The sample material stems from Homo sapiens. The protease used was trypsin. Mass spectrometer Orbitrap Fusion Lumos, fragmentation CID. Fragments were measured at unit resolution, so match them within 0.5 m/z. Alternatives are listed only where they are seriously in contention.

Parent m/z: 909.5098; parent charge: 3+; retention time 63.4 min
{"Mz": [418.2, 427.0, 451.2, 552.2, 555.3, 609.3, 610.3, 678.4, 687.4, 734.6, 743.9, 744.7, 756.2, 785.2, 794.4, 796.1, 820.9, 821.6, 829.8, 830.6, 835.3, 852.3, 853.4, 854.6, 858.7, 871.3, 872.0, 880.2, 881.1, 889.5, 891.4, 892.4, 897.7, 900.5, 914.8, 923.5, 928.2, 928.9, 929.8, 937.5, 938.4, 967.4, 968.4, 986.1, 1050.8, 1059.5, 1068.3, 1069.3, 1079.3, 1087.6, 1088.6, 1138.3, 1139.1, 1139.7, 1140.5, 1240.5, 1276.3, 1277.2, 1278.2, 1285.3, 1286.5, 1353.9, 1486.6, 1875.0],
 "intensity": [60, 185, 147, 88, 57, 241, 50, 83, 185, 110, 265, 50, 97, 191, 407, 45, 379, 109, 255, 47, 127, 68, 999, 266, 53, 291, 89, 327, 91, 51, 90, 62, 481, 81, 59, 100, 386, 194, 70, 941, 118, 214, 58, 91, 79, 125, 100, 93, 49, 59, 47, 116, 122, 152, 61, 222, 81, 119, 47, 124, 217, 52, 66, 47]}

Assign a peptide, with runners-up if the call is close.
- [TMTpro]-K[TMTpro]DAGEYTITATNPFGTK[TMTpro] | 0.99

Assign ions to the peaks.
y1 451.2
y2 552.2
y3 609.3
y4 756.2
y5 853.4
y6 967.4
y7 1068.3
y8 1139.7
y9 1240.5
y10 1353.9
y15 1875.0
b2 852.3
b3 923.5
b5(2+) 555.3
b7(2+) 687.4
b8 1486.6
b8(2+) 743.9
b9(2+) 794.4
b10(2+) 829.8
b11(2+) 880.2
b12(2+) 937.5
b13(2+) 986.1
b14(2+) 1059.5
b10-H2O(2+) 820.9
b11-H2O(2+) 871.3
b2(2+) or y5(2+) 427.0
b2-NH3 or y5-H2O 835.3
y3+i 610.3
y5+i 854.6
y6+i 968.4

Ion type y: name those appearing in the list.
y1, y2, y3, y4, y5, y6, y7, y8, y9, y10 and y15.

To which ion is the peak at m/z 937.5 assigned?
What appears at m/z 937.5 is b12(2+), namely the first 12 residues (KDAGEYTITATN), charge 2+.

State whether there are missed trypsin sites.
Cleavage did not occur after K1; the total is 1.